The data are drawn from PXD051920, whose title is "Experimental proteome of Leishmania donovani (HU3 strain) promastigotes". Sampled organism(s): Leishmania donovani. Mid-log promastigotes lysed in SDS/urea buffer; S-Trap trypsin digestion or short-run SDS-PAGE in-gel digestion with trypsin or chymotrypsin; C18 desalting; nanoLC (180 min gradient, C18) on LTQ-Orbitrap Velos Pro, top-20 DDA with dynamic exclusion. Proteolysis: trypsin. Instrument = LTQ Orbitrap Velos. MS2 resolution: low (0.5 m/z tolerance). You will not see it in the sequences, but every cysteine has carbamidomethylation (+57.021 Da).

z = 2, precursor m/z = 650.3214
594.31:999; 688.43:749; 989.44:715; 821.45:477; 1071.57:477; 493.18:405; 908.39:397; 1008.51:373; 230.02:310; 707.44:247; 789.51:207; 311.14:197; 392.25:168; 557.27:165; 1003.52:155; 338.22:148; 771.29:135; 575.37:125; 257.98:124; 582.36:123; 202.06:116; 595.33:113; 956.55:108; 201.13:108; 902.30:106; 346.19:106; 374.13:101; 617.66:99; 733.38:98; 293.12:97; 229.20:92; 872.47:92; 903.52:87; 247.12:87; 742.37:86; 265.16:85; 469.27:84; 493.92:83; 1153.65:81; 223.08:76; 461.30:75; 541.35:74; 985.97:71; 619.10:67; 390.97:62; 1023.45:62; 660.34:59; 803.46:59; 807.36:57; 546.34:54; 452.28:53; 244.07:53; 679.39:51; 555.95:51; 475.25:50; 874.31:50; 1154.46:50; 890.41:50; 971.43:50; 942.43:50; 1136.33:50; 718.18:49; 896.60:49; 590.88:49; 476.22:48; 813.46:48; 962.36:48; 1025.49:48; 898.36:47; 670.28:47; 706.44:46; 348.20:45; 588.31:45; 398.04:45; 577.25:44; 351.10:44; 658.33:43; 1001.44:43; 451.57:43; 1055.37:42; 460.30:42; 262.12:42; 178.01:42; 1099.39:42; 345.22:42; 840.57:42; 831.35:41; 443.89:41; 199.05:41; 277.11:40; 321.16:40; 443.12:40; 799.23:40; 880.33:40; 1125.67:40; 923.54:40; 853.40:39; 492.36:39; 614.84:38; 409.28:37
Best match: EVYSNITTMNK, confident, 99%
Elemental formula: C55H90N14O20S; Mass error: +8.1 ppm; Explained intensity: 42%; Neutral mass: 1298.628 Da; Order not fixed by the main ion series: E1-V2, T8-N10
Fragment matches:
mz,ion
493.18,y4+
594.31,y5+
707.44,y6+
821.45,y7+
908.39,y8+
1071.57,y9+
229.20,b2+
706.44,b6+
807.36,b7+
1153.65,b10+
475.25,y4-H2O+
803.46,y7-H2O+
461.30,b4-H2O+
575.37,b5-H2O+
688.43,b6-H2O+
201.13,a2+
374.13,b3-H2O+ or y3-H2O+
392.25,y3+ or b3+
595.33,y5+ isotope
1154.46,b10+ isotope